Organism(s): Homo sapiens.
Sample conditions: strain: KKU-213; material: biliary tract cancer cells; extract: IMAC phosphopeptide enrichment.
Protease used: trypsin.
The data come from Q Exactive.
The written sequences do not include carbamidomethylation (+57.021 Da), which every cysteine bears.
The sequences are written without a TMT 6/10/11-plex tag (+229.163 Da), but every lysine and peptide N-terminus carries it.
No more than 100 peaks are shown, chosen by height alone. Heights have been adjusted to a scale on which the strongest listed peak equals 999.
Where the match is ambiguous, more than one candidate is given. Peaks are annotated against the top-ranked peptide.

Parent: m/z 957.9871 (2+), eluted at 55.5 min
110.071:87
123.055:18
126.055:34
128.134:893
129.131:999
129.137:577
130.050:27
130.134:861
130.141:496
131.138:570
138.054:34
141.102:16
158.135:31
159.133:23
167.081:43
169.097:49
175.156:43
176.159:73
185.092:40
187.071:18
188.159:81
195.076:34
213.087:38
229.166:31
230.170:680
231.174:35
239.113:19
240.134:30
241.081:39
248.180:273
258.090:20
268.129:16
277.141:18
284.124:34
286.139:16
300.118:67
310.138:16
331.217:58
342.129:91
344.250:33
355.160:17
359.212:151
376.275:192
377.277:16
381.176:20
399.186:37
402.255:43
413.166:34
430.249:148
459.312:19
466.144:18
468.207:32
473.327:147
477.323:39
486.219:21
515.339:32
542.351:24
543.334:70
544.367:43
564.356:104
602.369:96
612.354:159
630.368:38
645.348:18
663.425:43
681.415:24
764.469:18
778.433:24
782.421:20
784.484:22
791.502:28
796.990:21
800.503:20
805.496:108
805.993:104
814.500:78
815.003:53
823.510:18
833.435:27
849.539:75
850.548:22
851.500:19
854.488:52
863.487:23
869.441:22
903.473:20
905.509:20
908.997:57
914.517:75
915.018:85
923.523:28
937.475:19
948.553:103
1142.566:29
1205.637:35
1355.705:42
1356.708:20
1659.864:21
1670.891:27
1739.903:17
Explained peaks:
| m/z | ion |
|---|---|
| 129.131 | reporter |
| 128.134 | reporter |
| 130.134 | reporter |
| 230.170 | whole tag |
| 129.137 | reporter |
| 131.138 | reporter |
| 130.141 | reporter |
| 376.275 | y1 |
| 612.354 | b4-98 |
| 359.212 | b1 |
| 430.249 | b2 |
| 564.356 | y3 |
| 948.553 | y7 |
| 543.334 | b3 |
| 331.217 | a1 |
| 908.997 | p-98(2+) |
| 402.255 | a2 |
| 663.425 | y4 |
| 477.323 | y2 |
| 231.174 | whole tag+i |
| 1205.637 | y9 |
| 515.339 | a3 |
| 869.441 | b6-98 |
| 851.500 | y6 |
| 459.312 | y2-18 |
| 764.469 | y5 |
| 377.277 | y1+i |
| 268.129 | PST-18 internal |
| 286.139 | PST internal |
Sequences that fit: {"EALS[+79.9663]PCPSTVSTK": "confident, 99%"}
Modified residues: phosphorylation on S4
Formula: C73[13C]8H138N17[15N]2O29PS
Theoretical neutral mass: 1913.9575 Da
Precursor mass error: +1.1 ppm
Share of listed intensity explained: 68%
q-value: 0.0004
Protein match: Calmodulin-regulated spectrin-associated protein 2 (CAMSAP2, Q08AD1)
Residues: 670-682
Neutral mass: 1913.960 Da
Stretches of unproven order: P5-C6